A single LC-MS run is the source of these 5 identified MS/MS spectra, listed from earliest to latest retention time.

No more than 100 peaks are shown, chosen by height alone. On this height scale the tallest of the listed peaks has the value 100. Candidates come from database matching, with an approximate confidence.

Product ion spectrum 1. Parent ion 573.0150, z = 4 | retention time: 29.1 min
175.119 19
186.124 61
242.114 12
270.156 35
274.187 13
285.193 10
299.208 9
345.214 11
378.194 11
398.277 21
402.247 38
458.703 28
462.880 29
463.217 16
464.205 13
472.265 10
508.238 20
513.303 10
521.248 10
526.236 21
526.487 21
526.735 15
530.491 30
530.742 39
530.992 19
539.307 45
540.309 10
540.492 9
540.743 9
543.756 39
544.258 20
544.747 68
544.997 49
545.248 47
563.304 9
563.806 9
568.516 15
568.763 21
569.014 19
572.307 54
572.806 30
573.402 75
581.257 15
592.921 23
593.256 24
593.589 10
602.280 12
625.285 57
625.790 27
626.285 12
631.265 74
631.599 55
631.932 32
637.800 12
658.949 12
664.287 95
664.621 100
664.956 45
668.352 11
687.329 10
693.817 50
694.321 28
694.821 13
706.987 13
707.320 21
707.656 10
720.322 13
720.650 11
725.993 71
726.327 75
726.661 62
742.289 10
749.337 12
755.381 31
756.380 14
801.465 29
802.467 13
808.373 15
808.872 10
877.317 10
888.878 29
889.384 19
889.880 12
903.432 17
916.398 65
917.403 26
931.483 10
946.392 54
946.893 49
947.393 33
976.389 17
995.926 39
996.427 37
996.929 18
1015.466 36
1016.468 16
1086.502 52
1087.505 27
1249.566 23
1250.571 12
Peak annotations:
y1 175.119
int(GK) 186.124
y4^2+ 270.156
y2 274.187
int(GKV) 285.193
b3 299.208
y6^2+ 378.194
b4 398.277
y3 402.247
y7^2+ 458.703
y11^3+ 462.880
y11^3+ M+1 463.217
y8^2+ 508.238
b5 513.303
y17^4+ 530.491
y17^4+ M+1 530.742
y17^4+ M+2 530.992
y4 539.307
y4 M+1 540.309
y9^2+ 543.756
y9^2+ M+1 544.258
y18^4+ 544.747
y18^4+ M+1 544.997
y18^4+ M+2 545.248
precursor-18^4+ 568.516
precursor-17^4+ 568.763
precursor-17^4+ M+1 569.014
y14^3+ 592.921
y14^3+ M+1 593.256
y14^3+ M+2 593.589
b10^2+ 602.280
y10^2+ 625.285
y10^2+ M+1 625.790
y10^2+ M+2 626.285
y15^3+ 631.265
y15^3+ M+1 631.599
y15^3+ M+2 631.932
b11^2+ 637.800
y16^3+ 664.287
y16^3+ M+1 664.621
y16^3+ M+2 664.956
y5 668.352
b12^2+ 687.329
y11^2+ 693.817
y11^2+ M+1 694.321
y11^2+ M+2 694.821
y17^3+ 706.987
y17^3+ M+1 707.320
y17^3+ M+2 707.656
y18^3+ 725.993
y18^3+ M+1 726.327
y18^3+ M+2 726.661
y12-17^2+ 749.337
y6 755.381
y6 M+1 756.380
y13^2+ 808.373
y13^2+ M+1 808.872
y14^2+ 888.878
y14^2+ M+1 889.384
y14^2+ M+2 889.880
b8 903.432
y7 916.398
y7 M+1 917.403
y15^2+ 946.392
y15^2+ M+1 946.893
y15^2+ M+2 947.393
y16^2+ 995.926
y16^2+ M+1 996.427
y16^2+ M+2 996.929
y8 1015.466
y8 M+1 1016.468
y9 1086.502
y9 M+1 1087.505
y10 1249.566
y10 M+1 1250.571
Putative peptide: IGKVDC[+58.0055]TQHYAVC[+58.0055]SEHQVR, probability 0.90
Measured neutral mass: 2288.031 Da

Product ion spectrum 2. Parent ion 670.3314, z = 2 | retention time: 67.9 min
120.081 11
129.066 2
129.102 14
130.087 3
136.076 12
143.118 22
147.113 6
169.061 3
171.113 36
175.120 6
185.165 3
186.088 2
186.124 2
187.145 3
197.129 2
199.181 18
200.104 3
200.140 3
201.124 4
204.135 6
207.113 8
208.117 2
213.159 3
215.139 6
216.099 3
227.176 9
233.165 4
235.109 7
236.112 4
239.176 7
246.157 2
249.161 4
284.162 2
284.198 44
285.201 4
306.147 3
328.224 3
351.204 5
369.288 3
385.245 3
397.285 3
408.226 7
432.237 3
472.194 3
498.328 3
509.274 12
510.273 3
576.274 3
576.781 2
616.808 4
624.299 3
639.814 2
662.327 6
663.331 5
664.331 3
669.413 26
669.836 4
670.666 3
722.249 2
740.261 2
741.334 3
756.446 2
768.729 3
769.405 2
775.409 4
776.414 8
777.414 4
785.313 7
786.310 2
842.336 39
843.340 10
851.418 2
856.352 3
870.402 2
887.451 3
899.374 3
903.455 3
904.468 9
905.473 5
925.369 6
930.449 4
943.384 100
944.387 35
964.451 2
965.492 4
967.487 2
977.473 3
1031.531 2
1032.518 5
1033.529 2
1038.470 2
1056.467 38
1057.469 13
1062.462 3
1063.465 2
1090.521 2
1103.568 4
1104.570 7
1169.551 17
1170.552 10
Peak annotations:
F immonium 120.081
y1-18 129.102
y1-17 130.087
a2 143.118
y1 147.113
b2 171.113
int(VL-28) 185.165
y2-18 186.124
int(IT-28) 187.145
int(IT-18) 197.129
int(LI-28) 199.181
y2 204.135
int(VL) 213.159
int(IT) 215.139
int(LI) 227.176
b3 284.198
b3 M+1 285.201
int(LIT) 328.224
y3 351.204
a4 369.288
int(LITG) 385.245
b4 397.285
y4 408.226
y9^2+ 472.194
b5 498.328
y5 509.274
y5 M+1 510.273
y11-18^2+ 576.274
y11-18^2+ M+1 576.781
y6 624.299
y7 785.313
y7 M+1 786.310
y8 842.336
y8 M+1 843.340
y9-18 925.369
y9 943.384
y9 M+1 944.387
y10 1056.467
y10 M+1 1057.469
y11 1169.551
y11 M+1 1170.552
Putative peptide: AVLITGC[+58.0055]DTGFGK, probability 0.90
Measured neutral mass: 1338.648 Da
Another precursor seems to contribute: AYAQQLTEWAR, charge 2, m/z 668.84; its peaks: y1 175.120, b2 235.109, y2 246.157, b3 306.147, y3 432.237, y5 662.327, y6 775.409, y8 1031.531

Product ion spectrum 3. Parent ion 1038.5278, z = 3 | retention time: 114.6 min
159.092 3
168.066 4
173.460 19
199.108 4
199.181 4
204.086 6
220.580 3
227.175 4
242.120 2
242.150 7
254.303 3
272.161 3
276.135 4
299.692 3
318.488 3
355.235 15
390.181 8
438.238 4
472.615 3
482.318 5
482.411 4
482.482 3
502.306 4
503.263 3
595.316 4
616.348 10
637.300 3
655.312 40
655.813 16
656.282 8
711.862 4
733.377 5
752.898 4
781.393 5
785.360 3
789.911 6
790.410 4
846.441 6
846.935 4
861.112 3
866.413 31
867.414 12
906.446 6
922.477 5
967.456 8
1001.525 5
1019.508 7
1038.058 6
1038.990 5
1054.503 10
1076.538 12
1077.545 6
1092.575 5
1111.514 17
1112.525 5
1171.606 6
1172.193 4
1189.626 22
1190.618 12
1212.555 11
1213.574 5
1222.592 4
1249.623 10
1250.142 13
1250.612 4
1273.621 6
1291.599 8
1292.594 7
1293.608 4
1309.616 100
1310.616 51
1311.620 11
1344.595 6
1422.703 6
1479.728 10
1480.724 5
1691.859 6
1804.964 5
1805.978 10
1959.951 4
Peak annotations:
int(PT) 199.108
a2 199.181
b2 227.175
int(IQ) 242.150
int(TLG) 272.161
int(QF) 276.135
b3 355.235
int(QFN) 390.181
y3 438.238
b4 502.306
int(IQFN) 503.263
b5 616.348
y12^2+ 655.312
y12^2+ M+1 655.813
y5 656.282
y13^2+ 711.862
b13-17^2+ 752.898
b15^2+ 846.441
b15^2+ M+1 846.935
y7 866.413
y7 M+1 867.414
y8 967.456
y9 1054.503
b10-18 1092.575
y10 1111.514
y10 M+1 1112.525
y11 1212.555
y11 M+1 1213.574
y23^2+ 1249.623
y23^2+ M+1 1250.142
y12-18 1291.599
y12-18 M+1 1292.594
y12-18 M+2 1293.608
y12 1309.616
y12 M+1 1310.616
y12 M+2 1311.620
y13 1422.703
y14 1479.728
y14 M+1 1480.724
b15 1691.859
b16 1804.964
b16 M+1 1805.978
Putative peptide: IIQFNPGPDKYFTLGLPTGSTPLGC[+58.0055]YQK, probability 0.90
Measured neutral mass: 3112.562 Da

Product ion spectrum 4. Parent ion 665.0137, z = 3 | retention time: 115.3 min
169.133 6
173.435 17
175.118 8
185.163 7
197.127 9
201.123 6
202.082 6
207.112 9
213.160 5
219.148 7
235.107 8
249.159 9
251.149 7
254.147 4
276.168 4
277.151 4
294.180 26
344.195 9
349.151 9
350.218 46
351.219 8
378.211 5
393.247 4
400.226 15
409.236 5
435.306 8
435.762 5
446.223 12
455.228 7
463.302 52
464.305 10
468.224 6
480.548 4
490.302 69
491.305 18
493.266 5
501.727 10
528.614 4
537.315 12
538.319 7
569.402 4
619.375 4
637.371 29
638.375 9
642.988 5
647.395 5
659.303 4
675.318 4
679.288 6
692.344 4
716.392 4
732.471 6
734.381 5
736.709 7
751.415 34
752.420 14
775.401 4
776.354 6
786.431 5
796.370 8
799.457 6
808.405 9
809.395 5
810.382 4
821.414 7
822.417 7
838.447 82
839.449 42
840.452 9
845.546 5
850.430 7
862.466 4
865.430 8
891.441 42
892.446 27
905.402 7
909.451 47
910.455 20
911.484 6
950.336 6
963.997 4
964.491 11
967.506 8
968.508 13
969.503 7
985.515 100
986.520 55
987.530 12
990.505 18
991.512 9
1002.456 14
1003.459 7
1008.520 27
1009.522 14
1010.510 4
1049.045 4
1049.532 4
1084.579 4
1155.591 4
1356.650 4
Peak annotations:
a2 185.163
y3^2+ 197.127
int(TV) 201.123
int(SN) 202.082
int(FS-28) 207.112
b2 213.160
int(FS) 235.107
int(HL) 251.149
y2-18 276.168
y2-17 277.151
y2 294.180
int(FPV) 344.195
int(FSN) 349.151
b3 350.218
b3 M+1 351.219
y3 393.247
a4 435.306
b8-18^2+ 446.223
b8^2+ 455.228
b4 463.302
b4 M+1 464.305
y4 490.302
y4 M+1 491.305
y8^2+ 493.266
y5 637.371
y5 M+1 638.375
b6 647.395
y6-17 734.381
y6 751.415
y6 M+1 752.420
b7 808.405
b7 M+1 809.395
y7-17 821.414
y14^2+ 822.417
y7 838.447
y7 M+1 839.449
y7 M+2 840.452
b15^2+ 850.430
b8-18 891.441
b8-18 M+1 892.446
b8 909.451
b8 M+1 910.455
y8-18 967.506
y8 985.515
y8 M+1 986.520
y8 M+2 987.530
b9-18 990.505
b9-18 M+1 991.512
b9 1008.520
b9 M+1 1009.522
b9 M+2 1010.510
y9 1084.579
b10 1155.591
b12 1356.650
Putative peptide: LVHLPSC[+58.0055]TVFSNFPVFK, probability 0.90
Measured neutral mass: 1992.019 Da

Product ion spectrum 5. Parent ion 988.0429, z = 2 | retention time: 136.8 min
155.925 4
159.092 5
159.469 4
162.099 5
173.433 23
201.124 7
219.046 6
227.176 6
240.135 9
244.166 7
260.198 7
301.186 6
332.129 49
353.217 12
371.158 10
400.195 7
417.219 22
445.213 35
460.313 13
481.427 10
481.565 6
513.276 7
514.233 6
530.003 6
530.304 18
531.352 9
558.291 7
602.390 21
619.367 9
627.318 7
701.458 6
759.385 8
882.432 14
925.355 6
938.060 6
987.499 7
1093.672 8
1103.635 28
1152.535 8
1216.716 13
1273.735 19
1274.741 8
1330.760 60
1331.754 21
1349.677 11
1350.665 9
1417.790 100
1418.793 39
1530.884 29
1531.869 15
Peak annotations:
int(LS) 201.124
int(GC[+58.0055]) 219.046
int(LL) 227.176
y2 260.198
b3 332.129
a4 417.219
b4 445.213
y4 460.313
y5 531.352
y6 602.390
b6-18 627.318
y7 701.458
y11 1103.635
y12 1216.716
y13 1273.735
y13 M+1 1274.741
y14 1330.760
y14 M+1 1331.754
y15 1417.790
y15 M+1 1418.793
y16 1530.884
y16 M+1 1531.869
Putative peptide: IGC[+58.0055]LLSGGLDSSLVAASLLK, probability 0.90
Measured neutral mass: 1974.071 Da

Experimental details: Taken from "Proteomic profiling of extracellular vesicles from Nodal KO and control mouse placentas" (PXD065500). The sample analysed here came from Mus musculus. EVs from digested placenta isolated by size exclusion chromatography; proteins stacked in SDS-PAGE gel band, reduced, alkylated, trypsin digested; nanoLC EASY-Spray C18, 3 h gradient, Orbitrap Fusion, HCD. Sample details: material: placental extracellular vesicles; time: embryonic day 10.5; extract: size exclusion chromatography EVs, gel band. The peptides come from proteins digested with trypsin. The instrument was Orbitrap Fusion.